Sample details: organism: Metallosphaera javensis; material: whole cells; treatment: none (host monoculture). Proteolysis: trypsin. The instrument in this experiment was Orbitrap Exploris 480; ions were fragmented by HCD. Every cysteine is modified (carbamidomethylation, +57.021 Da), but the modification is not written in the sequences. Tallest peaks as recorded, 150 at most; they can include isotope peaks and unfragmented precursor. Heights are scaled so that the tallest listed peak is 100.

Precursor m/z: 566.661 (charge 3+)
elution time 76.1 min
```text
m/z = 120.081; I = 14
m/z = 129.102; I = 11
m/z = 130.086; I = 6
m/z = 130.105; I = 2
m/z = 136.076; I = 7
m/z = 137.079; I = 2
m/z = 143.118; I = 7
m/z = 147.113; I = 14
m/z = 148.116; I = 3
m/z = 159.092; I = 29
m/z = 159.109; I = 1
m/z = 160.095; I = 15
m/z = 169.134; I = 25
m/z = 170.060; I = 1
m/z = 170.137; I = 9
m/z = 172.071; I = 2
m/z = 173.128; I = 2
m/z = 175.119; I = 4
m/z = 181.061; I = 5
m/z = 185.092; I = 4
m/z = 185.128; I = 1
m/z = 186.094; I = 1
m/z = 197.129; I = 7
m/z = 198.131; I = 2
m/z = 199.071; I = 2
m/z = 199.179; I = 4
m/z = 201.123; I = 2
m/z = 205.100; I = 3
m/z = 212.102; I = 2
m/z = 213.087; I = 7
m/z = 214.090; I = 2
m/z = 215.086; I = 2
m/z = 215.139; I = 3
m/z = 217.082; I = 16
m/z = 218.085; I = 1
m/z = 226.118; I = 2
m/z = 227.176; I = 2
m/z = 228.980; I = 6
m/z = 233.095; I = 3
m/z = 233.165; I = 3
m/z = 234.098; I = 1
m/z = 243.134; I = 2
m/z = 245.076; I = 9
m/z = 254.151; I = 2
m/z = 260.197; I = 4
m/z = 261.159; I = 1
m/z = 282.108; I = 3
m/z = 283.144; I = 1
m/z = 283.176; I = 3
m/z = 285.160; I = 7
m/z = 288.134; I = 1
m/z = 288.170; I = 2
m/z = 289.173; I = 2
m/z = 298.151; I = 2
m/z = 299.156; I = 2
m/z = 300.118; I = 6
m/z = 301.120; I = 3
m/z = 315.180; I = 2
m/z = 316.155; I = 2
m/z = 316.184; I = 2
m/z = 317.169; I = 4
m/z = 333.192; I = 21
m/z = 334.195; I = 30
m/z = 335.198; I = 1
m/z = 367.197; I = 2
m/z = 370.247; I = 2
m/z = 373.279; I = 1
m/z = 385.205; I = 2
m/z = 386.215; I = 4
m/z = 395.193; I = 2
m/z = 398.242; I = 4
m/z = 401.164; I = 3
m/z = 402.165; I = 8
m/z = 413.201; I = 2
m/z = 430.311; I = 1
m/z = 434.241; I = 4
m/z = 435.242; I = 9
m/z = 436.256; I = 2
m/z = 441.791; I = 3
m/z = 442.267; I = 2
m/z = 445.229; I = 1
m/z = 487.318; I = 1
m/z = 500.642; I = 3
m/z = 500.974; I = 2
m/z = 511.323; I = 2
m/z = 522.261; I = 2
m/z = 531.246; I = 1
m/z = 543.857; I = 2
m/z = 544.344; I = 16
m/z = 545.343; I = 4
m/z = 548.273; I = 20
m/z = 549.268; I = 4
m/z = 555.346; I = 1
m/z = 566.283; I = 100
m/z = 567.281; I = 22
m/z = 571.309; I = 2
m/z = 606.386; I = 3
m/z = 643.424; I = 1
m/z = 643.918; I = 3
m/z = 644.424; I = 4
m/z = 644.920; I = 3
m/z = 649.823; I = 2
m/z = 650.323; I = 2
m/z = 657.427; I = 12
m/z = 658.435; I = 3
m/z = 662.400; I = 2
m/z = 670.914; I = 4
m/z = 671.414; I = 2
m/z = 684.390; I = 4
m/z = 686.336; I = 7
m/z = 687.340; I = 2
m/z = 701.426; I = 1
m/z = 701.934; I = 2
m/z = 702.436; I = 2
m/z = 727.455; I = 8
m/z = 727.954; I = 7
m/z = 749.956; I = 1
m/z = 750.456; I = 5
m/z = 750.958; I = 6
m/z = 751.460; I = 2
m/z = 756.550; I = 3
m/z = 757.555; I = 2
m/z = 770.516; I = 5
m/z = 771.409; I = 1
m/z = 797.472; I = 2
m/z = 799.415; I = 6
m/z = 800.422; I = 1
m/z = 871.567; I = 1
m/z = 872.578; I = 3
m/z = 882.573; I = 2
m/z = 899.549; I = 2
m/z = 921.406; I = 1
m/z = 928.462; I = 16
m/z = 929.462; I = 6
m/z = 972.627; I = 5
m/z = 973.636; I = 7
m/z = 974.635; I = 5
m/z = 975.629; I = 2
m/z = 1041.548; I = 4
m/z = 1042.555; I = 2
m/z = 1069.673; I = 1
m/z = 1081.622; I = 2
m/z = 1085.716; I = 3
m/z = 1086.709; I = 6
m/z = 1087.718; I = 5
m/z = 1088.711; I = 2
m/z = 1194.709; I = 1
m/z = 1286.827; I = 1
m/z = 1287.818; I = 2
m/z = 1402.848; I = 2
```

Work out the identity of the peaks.
  147.11 y1 +K
  260.20 y2 +I
  373.28 y3 +L
  487.32 y4 +N
  544.34 y5 +G
  657.43 y6 +L
  770.52 y7 +I
  899.55 y8 +E
  1069.67 y10 +GI
  686.34 b6
  799.42 b7 +I
  928.46 b8 +E
  1041.55 b9 +I
  129.10 y1-H2O
  130.09 y1-NH3
  130.11 y1-H2O isotope
  148.12 y1 isotope
  545.34 y5 isotope
  658.44 y6 isotope
  687.34 b6 isotope
  800.42 b7 isotope
  929.46 b8 isotope
  1042.56 b9 isotope

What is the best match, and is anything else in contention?
EEIEKGIEILGNLIK
Reliability: firm, 98%